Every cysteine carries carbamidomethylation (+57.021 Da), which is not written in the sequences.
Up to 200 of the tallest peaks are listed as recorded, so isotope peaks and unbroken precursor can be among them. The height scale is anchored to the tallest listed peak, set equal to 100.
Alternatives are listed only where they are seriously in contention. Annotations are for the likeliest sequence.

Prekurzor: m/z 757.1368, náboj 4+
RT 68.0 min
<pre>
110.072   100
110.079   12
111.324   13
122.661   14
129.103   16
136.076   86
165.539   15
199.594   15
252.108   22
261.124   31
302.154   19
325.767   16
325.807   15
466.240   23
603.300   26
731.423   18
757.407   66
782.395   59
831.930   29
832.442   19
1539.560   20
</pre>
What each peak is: 603.300 = y5+, 302.154 = y5++, 252.108 = b2+ +HN, 466.240 = b4+ +IT, 782.395 = b13++, 831.930 = b14++ +V, 110.072 = immonium H, 136.076 = immonium Y
Interpretation: HNITLLWDREVADVLVDGYNVHYGAR [0.60]
Measured neutral mass: 3024.518 Da

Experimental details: Species of origin: Homo sapiens. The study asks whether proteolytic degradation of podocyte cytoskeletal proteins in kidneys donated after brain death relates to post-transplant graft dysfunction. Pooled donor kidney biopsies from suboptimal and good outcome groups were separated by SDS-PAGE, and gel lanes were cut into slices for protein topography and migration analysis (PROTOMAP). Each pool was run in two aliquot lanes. Conditions of this sample: run type: fraction series; material: kidney cortex biopsy, pooled; fraction: gel slice 12. Protease used: trypsin. The mass spectrometer was Q Exactive HF.